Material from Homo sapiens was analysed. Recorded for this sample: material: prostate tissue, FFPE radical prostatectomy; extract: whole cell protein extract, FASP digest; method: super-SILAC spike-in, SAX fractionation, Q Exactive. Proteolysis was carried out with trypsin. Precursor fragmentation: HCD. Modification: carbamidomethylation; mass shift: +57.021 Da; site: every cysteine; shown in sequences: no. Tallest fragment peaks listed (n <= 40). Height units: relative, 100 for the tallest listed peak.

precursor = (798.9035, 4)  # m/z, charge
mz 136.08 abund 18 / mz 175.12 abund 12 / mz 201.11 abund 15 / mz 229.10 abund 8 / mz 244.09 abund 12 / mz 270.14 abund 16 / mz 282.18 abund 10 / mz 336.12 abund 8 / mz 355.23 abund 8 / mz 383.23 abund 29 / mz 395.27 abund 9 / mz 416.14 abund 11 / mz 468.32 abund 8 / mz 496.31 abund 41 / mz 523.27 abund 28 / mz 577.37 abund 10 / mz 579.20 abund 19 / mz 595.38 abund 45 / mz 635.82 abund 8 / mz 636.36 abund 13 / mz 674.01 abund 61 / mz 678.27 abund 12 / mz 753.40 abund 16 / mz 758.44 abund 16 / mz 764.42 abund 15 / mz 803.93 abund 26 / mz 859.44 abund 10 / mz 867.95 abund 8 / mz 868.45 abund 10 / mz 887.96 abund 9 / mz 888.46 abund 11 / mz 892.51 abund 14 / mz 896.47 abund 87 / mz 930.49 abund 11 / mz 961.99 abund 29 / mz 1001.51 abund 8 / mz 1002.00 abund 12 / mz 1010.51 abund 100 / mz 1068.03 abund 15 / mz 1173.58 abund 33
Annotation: 175.12: y1 +R | 523.27: y4 +PNH | 636.36: y5 +L | 764.42: y6 +Q | 892.51: y7 +K | 753.40: y12²⁺ | 803.93: y13²⁺ +T | 867.95: y14²⁺ +Q | 896.47: y15²⁺ +G | 961.99: y16²⁺ +M | 1010.51: y17²⁺ +P | 674.01: y17³⁺ | 1068.03: y18²⁺ +D | 270.14: b3 +TPA | 383.23: b4 +L | 496.31: b5 +I | 595.38: b6 +V | 758.44: b7 +Y | 930.49: b9 +GD | 1173.58: b11 +QD | 859.44: y14-NH3²⁺ | 887.96: y15-NH3²⁺ | 1001.51: y17-H2O²⁺ | 1002.00: y17-NH3²⁺ | 577.37: b6-H2O | 355.23: a4 | 468.32: a5 | 201.11: internal-PM-CO | 229.10: internal-PM | 244.09: internal-DQ | 282.18: internal-PAL | 336.12: internal-YGD | 395.27: internal-PALI | 416.14: internal-GDQD | 136.08: Imm-Y | 868.45: y14²⁺ 13C | 888.46: y15-NH3²⁺ 13C
Potential peptides:
1. TPALIVYGDQDPMGQTSFEHLKQLPNHR, probability 98%
Modifications: none
Mass error: +0.8 ppm
From protein: Putative protein-lysine deacylase ABHD14B (ABHD14B, Q96IU4)
Location: 152-179
Species: Homo sapiens
Measured neutral mass: 3191.585 Da